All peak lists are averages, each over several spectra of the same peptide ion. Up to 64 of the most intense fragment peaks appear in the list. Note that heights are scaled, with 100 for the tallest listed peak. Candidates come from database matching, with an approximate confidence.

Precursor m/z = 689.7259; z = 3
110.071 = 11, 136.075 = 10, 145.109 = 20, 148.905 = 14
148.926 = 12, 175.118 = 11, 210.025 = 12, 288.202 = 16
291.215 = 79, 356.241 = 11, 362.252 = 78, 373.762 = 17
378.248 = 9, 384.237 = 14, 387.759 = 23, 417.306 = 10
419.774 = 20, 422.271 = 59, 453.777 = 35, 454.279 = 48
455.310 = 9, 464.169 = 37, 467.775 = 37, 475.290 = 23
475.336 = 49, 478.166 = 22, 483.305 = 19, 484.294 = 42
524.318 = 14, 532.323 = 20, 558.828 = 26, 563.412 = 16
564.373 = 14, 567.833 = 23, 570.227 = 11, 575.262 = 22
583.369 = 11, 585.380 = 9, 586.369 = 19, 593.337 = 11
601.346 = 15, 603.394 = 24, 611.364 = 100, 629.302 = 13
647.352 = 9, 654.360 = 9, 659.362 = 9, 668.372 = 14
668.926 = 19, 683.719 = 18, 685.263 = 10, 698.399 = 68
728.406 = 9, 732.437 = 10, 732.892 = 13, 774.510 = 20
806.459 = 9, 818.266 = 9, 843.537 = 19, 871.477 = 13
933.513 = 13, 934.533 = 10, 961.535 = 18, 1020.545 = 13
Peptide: [iTRAQ4plex]-K[iTRAQ4plex]FPLC[Carbamidomethyl]ISSNEQIAK[iTRAQ4plex]
P(correct): 0.99
Chemical formula: C84[13C]9H155N22[15N]3O25S
Monoisotopic mass: 2066.1560 Da
Intensity explained: 38%
Cleavages seen: 11 of 13
Stretches of unproven order: P3-L4, S8-N9
Ion assignments: cleaved tag = 145.109, y1 = 291.215, y2 = 362.252, b4²⁺ = 387.759, b1 = 417.306, b5²⁺ = 467.775, y3 = 475.336, b6²⁺ = 524.318, b7-H2O²⁺ = 558.828, b2 = 564.373, b7²⁺ = 567.833, y4-H2O = 585.380, y4-NH3 = 586.369, y4 = 603.394, b9-H2O²⁺ = 659.362, b9²⁺ = 668.372, precursor-H2O³⁺ = 683.719, y5 = 732.437, b10²⁺ = 732.892, b4 = 774.510, y7 = 933.513, y8 = 1020.545

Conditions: The analysed material came from Plasmodium falciparum. Fragmentation | HCD.